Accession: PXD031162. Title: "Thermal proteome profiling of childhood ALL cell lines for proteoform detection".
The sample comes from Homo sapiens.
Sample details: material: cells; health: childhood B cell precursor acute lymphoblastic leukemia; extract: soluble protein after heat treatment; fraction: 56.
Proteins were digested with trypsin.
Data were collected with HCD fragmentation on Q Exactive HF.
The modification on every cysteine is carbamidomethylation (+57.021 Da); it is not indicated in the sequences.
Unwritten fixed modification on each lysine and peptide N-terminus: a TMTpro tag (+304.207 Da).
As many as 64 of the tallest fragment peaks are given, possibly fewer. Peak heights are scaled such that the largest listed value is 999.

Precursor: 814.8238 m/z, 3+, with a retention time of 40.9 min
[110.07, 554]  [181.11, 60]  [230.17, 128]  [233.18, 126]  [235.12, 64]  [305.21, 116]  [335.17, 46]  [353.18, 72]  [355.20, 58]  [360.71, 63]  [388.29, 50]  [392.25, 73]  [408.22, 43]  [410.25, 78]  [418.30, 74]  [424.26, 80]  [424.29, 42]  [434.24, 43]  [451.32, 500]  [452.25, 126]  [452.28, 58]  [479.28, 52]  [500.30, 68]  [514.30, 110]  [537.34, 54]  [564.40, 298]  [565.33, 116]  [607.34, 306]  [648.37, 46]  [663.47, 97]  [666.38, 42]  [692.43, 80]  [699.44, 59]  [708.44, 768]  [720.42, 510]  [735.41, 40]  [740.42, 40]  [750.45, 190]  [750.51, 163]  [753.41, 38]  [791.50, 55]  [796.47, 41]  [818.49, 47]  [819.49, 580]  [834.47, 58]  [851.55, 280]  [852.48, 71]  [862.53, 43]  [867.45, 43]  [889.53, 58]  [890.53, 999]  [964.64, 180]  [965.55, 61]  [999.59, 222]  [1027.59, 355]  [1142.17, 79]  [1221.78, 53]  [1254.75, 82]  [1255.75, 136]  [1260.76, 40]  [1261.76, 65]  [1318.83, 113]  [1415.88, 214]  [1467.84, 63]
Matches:
* SSQLVAHPPGTVITSVIK (prob. 0.99)
Mods: only the fixed ones
Molecular formula: C98[13C]14H190N24[15N]4O31
Monoisotopic mass: 2441.4503 Da
Mass error: -0.3 ppm
Intensity explained: 77%
Bonds covered: 15 of 17
From protein: ETS-related transcription factor Elf-1 (ELF1, P32519)
Location: 541-558
Fragment assignments: 451.32 y(1), 564.40 y(2), 663.47 y(3), 750.51 y(4), 851.55 y(5), 964.64 y(6), 1221.78 y(9), 1318.83 y(10), 1415.88 y(11), 708.44 y(11)^2+, 392.25 b(1), 479.28 b(2), 607.34 b(3), 720.42 b(4), 819.49 b(5), 890.53 b(6), 1027.59 b(7), 514.30 b(7)^2+, 796.47 b(13)^2+, 699.44 y(11)-H2O^2+, 692.43 a(4), 791.50 a(5), 862.53 a(6), 999.59 a(7), 235.12 int(HP), 353.18 int(PPGT), 355.20 int(PGTV), 452.25 int(PPGTV), 565.33 int(PPGTVI), 110.07 imm H, 305.21 intact tag